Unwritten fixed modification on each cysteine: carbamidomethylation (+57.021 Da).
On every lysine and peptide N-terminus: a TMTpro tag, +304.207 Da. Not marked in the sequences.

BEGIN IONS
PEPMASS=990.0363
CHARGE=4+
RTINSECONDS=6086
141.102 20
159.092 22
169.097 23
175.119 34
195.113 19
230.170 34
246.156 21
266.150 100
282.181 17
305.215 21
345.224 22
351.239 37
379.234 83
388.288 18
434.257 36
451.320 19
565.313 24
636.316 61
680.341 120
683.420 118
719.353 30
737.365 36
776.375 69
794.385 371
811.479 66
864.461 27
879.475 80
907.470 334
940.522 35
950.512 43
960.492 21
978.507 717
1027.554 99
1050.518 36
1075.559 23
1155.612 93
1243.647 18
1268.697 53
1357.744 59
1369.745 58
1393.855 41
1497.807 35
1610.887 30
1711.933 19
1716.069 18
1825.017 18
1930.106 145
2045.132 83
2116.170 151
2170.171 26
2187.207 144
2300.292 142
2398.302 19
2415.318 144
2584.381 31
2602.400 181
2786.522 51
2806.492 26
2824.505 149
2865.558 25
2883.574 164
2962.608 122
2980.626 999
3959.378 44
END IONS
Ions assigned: 175.119 -> y1, 246.156 -> y2, 345.224 -> y3, 683.420 -> y6, 811.479 -> y7, 940.522 -> y8, 1027.554 -> y9, 1155.612 -> y10, 1268.697 -> y11, 1369.745 -> y12, 1497.807 -> y13, 1930.106 -> y14, 2045.132 -> y15, 2116.170 -> y16, 2187.207 -> y17, 2300.292 -> y18, 2415.318 -> y19, 1357.744 -> y21++, 1610.887 -> y27++, 434.257 -> b1, 636.316 -> b3, 737.365 -> b4, 794.385 -> b5, 907.470 -> b6, 978.507 -> b7, 1075.559 -> b8, 1243.647 -> b10, 2170.171 -> y17-NH3, 2398.302 -> y19-NH3, 2584.381 -> y20-NH3, 2865.558 -> y23-NH3, 2962.608 -> y24-NH3, 719.353 -> b4-H2O, 776.375 -> b5-H2O, 960.492 -> b7-H2O, 879.475 -> a6, 950.512 -> a7, 141.102 -> internal AP-CO, 169.097 -> internal AP, 195.113 -> internal PP, 266.150 -> internal APP, 282.181 -> internal LAP, 379.234 -> internal LAPP, 565.313 -> internal PPALW, 680.341 -> internal PPALWD, 159.092 -> W immonium, 305.215 -> cleaved tag
Possible sequences:
  ESDTGLAPPALWDLAADKQTLQSEQPLQVAR (confidence 99%)
Calculated monoisotopic mass: 3956.1140 Da
Share of listed intensity explained: 68%
Backbone bonds with an ion: 25 of 30
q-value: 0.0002
From protein: 26S proteasome regulatory subunit 7 (Psmc2, Q63347)
Protein positions: 67-97
Species: Rattus norvegicus
Observed mass: 3956.116 Da
Residues whose order the peaks leave open: S2-D3, P9-A10, L11-W12, P26-Q28

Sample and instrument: Sample from Rattus norvegicus. Sample details: material: hippocampus; time: young adult (8 weeks old at start); tmt mix: ethanol gavage and water gavage rats; fraction: 1. The enzyme used for digestion was trypsin. Instrument used: Q Exactive HF.